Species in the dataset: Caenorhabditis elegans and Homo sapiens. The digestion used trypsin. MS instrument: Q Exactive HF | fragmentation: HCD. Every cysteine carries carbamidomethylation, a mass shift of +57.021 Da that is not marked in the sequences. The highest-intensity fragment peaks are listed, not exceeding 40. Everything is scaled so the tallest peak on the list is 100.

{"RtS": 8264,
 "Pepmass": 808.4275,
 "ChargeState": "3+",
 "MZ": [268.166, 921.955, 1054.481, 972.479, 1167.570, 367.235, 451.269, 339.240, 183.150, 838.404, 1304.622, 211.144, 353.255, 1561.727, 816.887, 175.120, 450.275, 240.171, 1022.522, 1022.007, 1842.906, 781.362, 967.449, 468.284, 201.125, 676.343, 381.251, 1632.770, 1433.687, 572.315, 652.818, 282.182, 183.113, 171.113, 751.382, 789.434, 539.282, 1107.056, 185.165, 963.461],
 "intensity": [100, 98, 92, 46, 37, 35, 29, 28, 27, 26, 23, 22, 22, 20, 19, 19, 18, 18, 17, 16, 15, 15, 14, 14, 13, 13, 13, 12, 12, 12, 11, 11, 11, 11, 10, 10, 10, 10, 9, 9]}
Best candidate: IPGLVTPLAGAEHISESGQDIYR (near certain)
Chemical formula: C107H171N29O35; Monoisotopic mass: 2422.2492 Da; Error: +4.7 ppm; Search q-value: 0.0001; From protein: Endoplasmic reticulum-Golgi intermediate compartment protein 2 (ergi-2, G5EEW1); Location: 276-298; Neutral mass: 2422.261 Da; Residues the ladder does not order: I1-P2, P7-L8, G10-A11, G18-D20, I21-Y22
Annotation: int(GL) = 171.113, y1 = 175.120, int(VT-H2O) = 183.113, a2 = 183.150, int(VT) = 201.125, b2 = 211.144, a3 = 240.171, b3 = 268.166, int(PLA) = 282.182, a4 = 353.255, int(PGLV) = 367.235, b4 = 381.251, y3 = 451.269, int(PGLVT) = 468.284, int(PLAGAE) = 539.282, y11(2+) = 652.818, y5-H2O = 676.343, y6 = 751.382, y14(2+) = 781.362, y15(2+) = 816.887, y7 = 838.404, y17(2+) = 921.955, y18-H2O(2+) = 963.461, y8 = 967.449, y18(2+) = 972.479, y19(2+) = 1022.007, y9 = 1054.481, y21(2+) = 1107.056, y10 = 1167.570, y11 = 1304.622, y12 = 1433.687, y14 = 1561.727, y15 = 1632.770, y17 = 1842.906